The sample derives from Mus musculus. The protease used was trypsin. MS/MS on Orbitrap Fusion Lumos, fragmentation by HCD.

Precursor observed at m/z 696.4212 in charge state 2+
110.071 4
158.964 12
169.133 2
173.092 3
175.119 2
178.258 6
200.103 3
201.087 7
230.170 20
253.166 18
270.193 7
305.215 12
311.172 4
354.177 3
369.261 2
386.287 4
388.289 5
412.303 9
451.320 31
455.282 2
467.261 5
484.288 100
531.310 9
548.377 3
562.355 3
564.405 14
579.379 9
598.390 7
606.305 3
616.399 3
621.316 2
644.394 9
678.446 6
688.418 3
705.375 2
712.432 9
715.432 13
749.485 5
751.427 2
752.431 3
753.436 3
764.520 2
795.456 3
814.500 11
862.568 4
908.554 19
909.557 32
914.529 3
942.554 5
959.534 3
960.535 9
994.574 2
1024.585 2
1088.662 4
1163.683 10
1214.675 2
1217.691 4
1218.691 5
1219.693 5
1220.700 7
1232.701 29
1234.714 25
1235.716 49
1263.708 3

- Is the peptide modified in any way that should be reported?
  Reportable modification: yes; a TMTpro tag on K9.

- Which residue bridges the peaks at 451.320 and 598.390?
  With a residue mass of 147.068, phenylalanine (F) matches the gap of 147.070.

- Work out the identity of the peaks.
  451.320 y1
598.390 y2
712.432 y3
908.554 y5
270.193 b2
369.261 b3
484.288 b4
253.166 b2-NH3
467.261 b4-NH3
311.172 int PVN
305.215 cleaved tag

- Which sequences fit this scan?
  LRVDPVNFK(+304.21)
Conf.: very high, 99%

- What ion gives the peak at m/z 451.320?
  The peak at m/z 451.320 comes from y1, that is, the last residue (K), charge 1+.

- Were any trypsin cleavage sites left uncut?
  The sequence shows 1: after R2.

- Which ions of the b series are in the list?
  b2, b3 and b4.

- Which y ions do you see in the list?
  y1, y2, y3 and y5.